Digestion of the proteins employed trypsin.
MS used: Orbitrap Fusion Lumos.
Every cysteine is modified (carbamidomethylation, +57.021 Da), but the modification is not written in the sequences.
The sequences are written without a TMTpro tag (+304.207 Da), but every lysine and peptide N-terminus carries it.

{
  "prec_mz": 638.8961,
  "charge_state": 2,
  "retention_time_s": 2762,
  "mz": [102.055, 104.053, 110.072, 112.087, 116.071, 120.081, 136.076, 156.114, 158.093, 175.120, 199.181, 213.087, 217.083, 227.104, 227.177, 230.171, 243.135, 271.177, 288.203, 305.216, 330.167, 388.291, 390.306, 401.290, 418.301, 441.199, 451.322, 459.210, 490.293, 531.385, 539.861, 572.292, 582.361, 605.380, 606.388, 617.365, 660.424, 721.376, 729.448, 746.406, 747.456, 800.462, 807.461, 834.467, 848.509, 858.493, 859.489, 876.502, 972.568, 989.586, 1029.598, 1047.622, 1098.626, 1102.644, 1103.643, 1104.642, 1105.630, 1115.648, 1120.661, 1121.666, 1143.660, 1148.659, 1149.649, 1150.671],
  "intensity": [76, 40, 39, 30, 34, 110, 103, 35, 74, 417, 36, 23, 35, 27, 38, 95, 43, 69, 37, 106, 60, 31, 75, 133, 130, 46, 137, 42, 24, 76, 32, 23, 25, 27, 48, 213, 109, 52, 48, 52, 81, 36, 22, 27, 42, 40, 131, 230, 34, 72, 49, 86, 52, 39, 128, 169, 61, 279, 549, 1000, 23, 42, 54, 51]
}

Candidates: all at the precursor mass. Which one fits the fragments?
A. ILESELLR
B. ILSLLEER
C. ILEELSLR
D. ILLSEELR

(A)

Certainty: almost certain, 99%
Annotated peaks:
102.055 → E immonium
112.087 → R-NH3 immonium
158.093 → y1-NH3
175.120 → y1
271.177 → y2-NH3
288.203 → y2
305.216 → tag ion
330.167 → internal-LES
390.306 → a1
401.290 → y3
418.301 → b1
459.210 → internal-LESE
531.385 → b2
617.365 → y5
660.424 → b3
729.448 → b4-H2O
746.406 → y6
747.456 → b4
848.509 → a5
858.493 → b5-H2O
859.489 → y7
876.502 → b5
989.586 → b6